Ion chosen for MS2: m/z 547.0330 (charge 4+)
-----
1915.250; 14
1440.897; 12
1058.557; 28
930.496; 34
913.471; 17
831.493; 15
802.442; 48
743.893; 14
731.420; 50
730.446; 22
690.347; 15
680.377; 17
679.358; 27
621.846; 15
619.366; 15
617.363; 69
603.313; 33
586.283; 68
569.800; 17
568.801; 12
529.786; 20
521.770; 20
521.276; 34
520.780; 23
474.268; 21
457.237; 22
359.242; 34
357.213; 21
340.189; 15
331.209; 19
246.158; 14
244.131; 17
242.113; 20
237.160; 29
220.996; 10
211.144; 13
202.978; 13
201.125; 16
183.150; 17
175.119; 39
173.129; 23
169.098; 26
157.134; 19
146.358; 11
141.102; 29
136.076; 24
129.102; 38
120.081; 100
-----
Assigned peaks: y1 (175.119); b2 (244.131); y2 (246.158); b3-NH3 (340.189); b3 (357.213); y3 (359.242); y4-NH3 (457.237); y4 (474.268); y9-H2O^2 (520.780); y9-NH3^2 (521.276); y9^2 (529.786); b5 (586.283); y5 (603.313); y11^2 (621.846); y12^2 (679.358); y13^2 (743.893); y7 (802.442); y8-NH3 (913.471); y8 (930.496); y9 (1058.557)
Candidate sequences:
1) N(deam)KLNDLEDALQQAKEDLAR (probable, 95%)
Formula: C91H153N27O35
Backbone bonds with an ion: 14 of 18
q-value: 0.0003
Source protein: Keratin, type II cytoskeletal 1 (KRT1, P04264)
Location: 442-460
Protein's organism: Homo sapiens
Neutral mass: 2184.103 Da

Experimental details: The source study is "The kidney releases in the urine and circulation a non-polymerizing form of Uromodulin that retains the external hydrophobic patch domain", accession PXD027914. The sample was prepared from Homo sapiens. Experimental condition: material: urine; method: Orbitrap Exploris 480, FAIMS 3 compensation voltages, 180 min gradient. Proteins were subjected to digestion with trypsin. The fragments were produced by HCD.